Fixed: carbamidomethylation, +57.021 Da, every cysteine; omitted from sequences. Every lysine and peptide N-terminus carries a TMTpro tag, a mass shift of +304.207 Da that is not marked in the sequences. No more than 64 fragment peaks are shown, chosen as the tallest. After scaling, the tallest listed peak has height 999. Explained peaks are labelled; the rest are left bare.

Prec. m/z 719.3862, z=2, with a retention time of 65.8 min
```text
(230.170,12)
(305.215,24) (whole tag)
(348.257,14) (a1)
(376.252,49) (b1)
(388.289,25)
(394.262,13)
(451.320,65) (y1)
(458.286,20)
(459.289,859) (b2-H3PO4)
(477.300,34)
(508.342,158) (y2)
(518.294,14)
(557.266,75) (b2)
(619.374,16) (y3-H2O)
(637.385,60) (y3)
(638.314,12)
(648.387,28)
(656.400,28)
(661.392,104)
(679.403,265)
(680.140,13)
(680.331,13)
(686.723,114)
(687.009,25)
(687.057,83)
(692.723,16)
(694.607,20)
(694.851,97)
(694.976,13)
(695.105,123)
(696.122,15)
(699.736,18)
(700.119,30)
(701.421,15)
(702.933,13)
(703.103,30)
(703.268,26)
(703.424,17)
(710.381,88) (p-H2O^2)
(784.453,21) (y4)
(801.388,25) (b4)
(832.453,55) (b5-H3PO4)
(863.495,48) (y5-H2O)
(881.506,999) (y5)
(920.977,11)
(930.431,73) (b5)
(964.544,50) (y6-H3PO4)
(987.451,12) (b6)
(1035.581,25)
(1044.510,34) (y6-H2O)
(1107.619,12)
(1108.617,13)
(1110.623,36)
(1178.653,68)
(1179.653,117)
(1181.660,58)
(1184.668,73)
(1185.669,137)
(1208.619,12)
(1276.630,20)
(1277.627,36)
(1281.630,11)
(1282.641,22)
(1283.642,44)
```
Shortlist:
- AT(+79.97)PFEGK: firm, 99%
Modified residues: phosphorylation on T2
Calculated mass: 1436.7562 Da
Precursor mass error: +1.2 ppm
Share of listed intensity explained: 58%
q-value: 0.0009
Source protein: Uncharacterized protein (PF3D7_1014900, Q8IJP6)
Residues: 1511-1517
Species: Plasmodium falciparum
Precursor neutral mass: 1436.758 Da
Residues whose order the peaks leave open: none

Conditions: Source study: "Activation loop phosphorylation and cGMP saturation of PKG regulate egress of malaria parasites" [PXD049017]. Biological source: Plasmodium falciparum 3D7. The sample: strain: 3D7; material: schizonts; treatment: compound 2 for 2 h then washout for 15 min; extract: phosphopeptides (SMOAC TiO2 and Fe-NTA), high pH reversed-phase fraction; tmt mix: PKG-GFP control, pkg T695A and pkg T695E lines (rapamycin treated), 3 biological x 2 technical replicates; fraction: 4. The proteins underwent trypsin digestion. MS/MS on Orbitrap Eclipse, fragmentation by CID.